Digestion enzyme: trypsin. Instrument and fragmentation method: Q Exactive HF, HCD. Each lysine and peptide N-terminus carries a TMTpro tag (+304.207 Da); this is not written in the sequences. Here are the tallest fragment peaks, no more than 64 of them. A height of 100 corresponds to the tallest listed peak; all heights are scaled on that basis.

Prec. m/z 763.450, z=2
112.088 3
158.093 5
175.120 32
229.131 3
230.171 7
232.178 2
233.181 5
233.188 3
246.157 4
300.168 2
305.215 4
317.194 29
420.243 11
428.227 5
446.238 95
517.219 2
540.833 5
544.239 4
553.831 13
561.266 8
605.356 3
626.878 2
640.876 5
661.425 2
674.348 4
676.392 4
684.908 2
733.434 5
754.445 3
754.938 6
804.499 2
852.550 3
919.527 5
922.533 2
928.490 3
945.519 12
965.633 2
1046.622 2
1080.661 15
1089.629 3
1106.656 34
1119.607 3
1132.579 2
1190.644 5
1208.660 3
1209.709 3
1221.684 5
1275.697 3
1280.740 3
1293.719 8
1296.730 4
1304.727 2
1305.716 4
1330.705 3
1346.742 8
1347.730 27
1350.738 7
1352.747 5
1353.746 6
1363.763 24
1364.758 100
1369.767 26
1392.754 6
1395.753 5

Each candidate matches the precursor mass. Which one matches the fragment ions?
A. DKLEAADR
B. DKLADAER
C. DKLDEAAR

Best fit: C

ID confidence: 0.99
Ion assignments:
* 446.238 = y4
* 1106.656 = y7
* 175.120 = y1
* 317.194 = y3
* 1080.661 = b4
* 553.831 = y7++
* 420.243 = b1
* 561.266 = y5
* 754.938 = parent-NH3++
* 540.833 = b4++
* 428.227 = y4-H2O
* 640.876 = b6++
* 158.093 = y1-NH3
* 674.348 = y6
* 305.215 = whole tag
* 246.157 = y2
* 544.239 = y5-NH3
* 676.392 = b7++
* 112.088 = R-NH3 immonium
* 1280.740 = b6
* 852.550 = b2
* 1209.709 = b5
* 229.131 = y2-NH3
* 754.445 = parent-H2O++
* 1089.629 = y7-NH3
* 605.356 = b5++
* 661.425 = int(KLD)
* 965.633 = b3
* 300.168 = y3-NH3